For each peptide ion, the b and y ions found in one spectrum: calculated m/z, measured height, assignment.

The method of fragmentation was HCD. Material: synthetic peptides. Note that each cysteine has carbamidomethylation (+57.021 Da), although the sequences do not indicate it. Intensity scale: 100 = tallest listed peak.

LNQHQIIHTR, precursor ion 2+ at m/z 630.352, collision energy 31
175.1190 | 23 (y(1))
228.1343 | 20 (b(2))
276.1666 | 23 (y(2))
356.1928 | 17 (b(3))
413.2256 | 66 (y(3))
452.7592 | 42 (y(7)++)
493.2518 | 20 (b(4))
516.7885 | 19 (y(8)++)
526.3096 | 55 (y(4))
573.8100 | 57 (y(9)++)
639.3937 | 55 (y(5))
734.3944 | 33 (b(6))
767.4523 | 100 (y(6))
847.4785 | 19 (b(7))
904.5112 | 84 (y(7))
984.5374 | 6 (b(8))
1032.5697 | 16 (y(8))

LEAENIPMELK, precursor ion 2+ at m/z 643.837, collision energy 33
147.1128 | 12 (y(1))
243.1339 | 55 (b(2))
260.1969 | 10 (y(2))
314.1711 | 13 (b(3))
389.2395 | 6 (y(3))
443.2137 | 5 (b(4))
520.2800 | 4 (y(4))
557.2566 | 4 (b(5))
617.3327 | 100 (y(5))
670.3406 | 4 (b(6))
730.4167 | 10 (y(6))
844.4597 | 17 (y(7))
898.4339 | 2 (b(8))
973.5023 | 10 (y(8))
1044.5394 | 33 (y(9))
1173.5820 | 5 (y(10))

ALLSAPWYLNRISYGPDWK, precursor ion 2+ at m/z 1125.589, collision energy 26
185.1284 | 4 (b(2))
298.2125 | 2 (b(3))
333.1921 | 100 (y(2))
385.2445 | 5 (b(4))
456.2816 | 8 (b(5))
545.2719 | 8 (y(4))
602.2933 | 18 (y(5))
765.3566 | 11 (y(6))
852.3887 | 16 (y(7))
897.9517 | 50 (y(14)++)
902.4771 | 1 (b(8))
933.4703 | 12 (y(15)++)
959.4965 | 2 (b(17)++)
965.4727 | 4 (y(8))
976.9863 | 17 (y(16)++)
1033.5283 | 15 (y(17)++)
1052.5361 | 7 (b(18)++)
1090.0704 | 2 (y(18)++)
1121.5739 | 2 (y(9))
1235.6167 | 5 (y(10))
1285.7052 | 5 (b(11))
1348.7008 | 4 (y(11))
1398.7892 | 10 (b(12))
1485.8213 | 6 (b(13))
1511.7642 | 4 (y(12))
1648.8846 | 5 (b(14))
1794.8962 | 8 (y(14))
1917.9857 | 12 (b(17))

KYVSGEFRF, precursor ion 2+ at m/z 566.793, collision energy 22
166.0863 | 3 (y(1))
292.1656 | 36 (b(2))
322.1874 | 2 (y(2))
391.2340 | 27 (b(3))
469.2558 | 23 (y(3))
478.2660 | 8 (b(4))
484.2534 | 13 (b(8)++)
502.7455 | 6 (y(8)++)
535.2875 | 2 (b(5))
598.2984 | 3 (y(4))
655.3198 | 18 (y(5))
664.3301 | 20 (b(6))
742.3519 | 61 (y(6))
811.3985 | 1 (b(7))
841.4203 | 86 (y(7))
1004.4836 | 100 (y(8))

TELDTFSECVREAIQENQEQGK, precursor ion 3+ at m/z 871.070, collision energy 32
147.1128 | 11 (y(1))
204.1343 | 15 (y(2))
231.0975 | 100 (b(2))
332.1928 | 16 (y(3))
344.1816 | 7 (b(3))
459.2086 | 8 (b(4))
461.2354 | 10 (y(4))
589.2940 | 9 (y(5))
703.3369 | 13 (y(6))
832.3795 | 13 (y(7))
844.9047 | 7 (y(14)++)
909.4260 | 5 (y(15)++)
952.9420 | 35 (y(16)++)
960.4381 | 16 (y(8))
1026.4762 | 23 (y(17)++)
1073.5222 | 10 (y(9))
1077.0000 | 16 (y(18)++)
1134.5135 | 26 (y(19)++)
1144.5593 | 6 (y(10))
1191.0555 | 25 (y(20)++)

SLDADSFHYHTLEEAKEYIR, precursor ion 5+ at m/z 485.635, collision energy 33
175.1190 | 43 (y(1))
201.1234 | 39 (b(2))
288.2030 | 18 (y(2))
316.1503 | 4 (b(3))
354.7056 | 15 (y(5)++)
390.2242 | 26 (y(6)++)
451.2664 | 55 (y(3))
454.7455 | 7 (y(7)++)
519.2667 | 17 (y(8)++)
563.6179 | 23 (y(13)+++)
575.8088 | 12 (y(9)++)
580.3090 | 100 (y(4))
612.6407 | 7 (y(14)+++)
626.3326 | 14 (y(10)++)
641.6514 | 19 (y(15)+++)
679.9937 | 31 (y(16)+++)
694.8621 | 27 (y(11)++)
708.4039 | 41 (y(5))
776.3937 | 31 (y(12)++)
779.4410 | 36 (y(6))
844.9232 | 13 (y(13)++)
908.4836 | 30 (y(7))
1037.5262 | 36 (y(8))
1150.6102 | 10 (y(9))
1251.6580 | 14 (y(10))

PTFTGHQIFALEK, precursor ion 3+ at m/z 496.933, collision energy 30
147.1128 | 38 (y(1))
199.1077 | 34 (b(2))
276.1554 | 30 (y(2))
321.1557 | 19 (b(6)++)
385.1850 | 51 (b(7)++)
389.2395 | 17 (y(3))
441.7271 | 15 (b(8)++)
460.2766 | 23 (y(4))
493.2769 | 22 (y(8)++)
504.2453 | 3 (b(5))
515.2612 | 15 (b(9)++)
521.7877 | 20 (y(9)++)
550.7798 | 9 (b(10)++)
572.3115 | 44 (y(10)++)
607.3450 | 45 (y(5))
641.3042 | 18 (b(6))
645.8457 | 70 (y(11)++)
696.3695 | 100 (y(12)++)
720.4291 | 34 (y(6))
769.3628 | 10 (b(7))
848.4876 | 35 (y(7))
882.4468 | 5 (b(8))
1042.5680 | 15 (y(9))
1100.5524 | 13 (b(10))
1143.6157 | 8 (y(10))

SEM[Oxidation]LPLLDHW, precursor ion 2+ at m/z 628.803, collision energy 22
205.0972 | 6 (y(1))
217.0819 | 14 (b(2))
342.1561 | 3 (y(2))
364.1173 | 37 (b(3))
390.7056 | 1 (y(6)++)
457.1830 | 7 (y(3))
477.2014 | 29 (b(4))
520.7653 | 24 (y(8)++)
526.7577 | 2 (b(9)++)
570.2671 | 6 (y(4))
574.2542 | 2 (b(5))
585.2866 | 2 (y(9)++)
683.3511 | 4 (y(5))
687.3382 | 2 (b(6))
780.4039 | 100 (y(6))
800.4222 | 4 (b(7))
893.4880 | 23 (y(7))
1040.5233 | 20 (y(8))
1052.5081 | 2 (b(9))

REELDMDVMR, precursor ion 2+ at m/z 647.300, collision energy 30
175.1190 | 35 (y(1))
286.1510 | 2 (b(2))
306.1594 | 2 (y(2))
405.2278 | 85 (y(3))
415.1936 | 10 (b(3))
445.1896 | 3 (b(7)++)
520.2548 | 1 (y(4))
528.2776 | 2 (b(4))
643.3046 | 69 (b(5))
651.2953 | 63 (y(5))
766.3222 | 4 (y(6))
774.3451 | 2 (b(6))
879.4063 | 12 (y(7))
889.3720 | 100 (b(7))
988.4404 | 24 (b(8))
1008.4489 | 11 (y(8))
1119.4810 | 21 (b(9))
1137.4915 | 17 (y(9))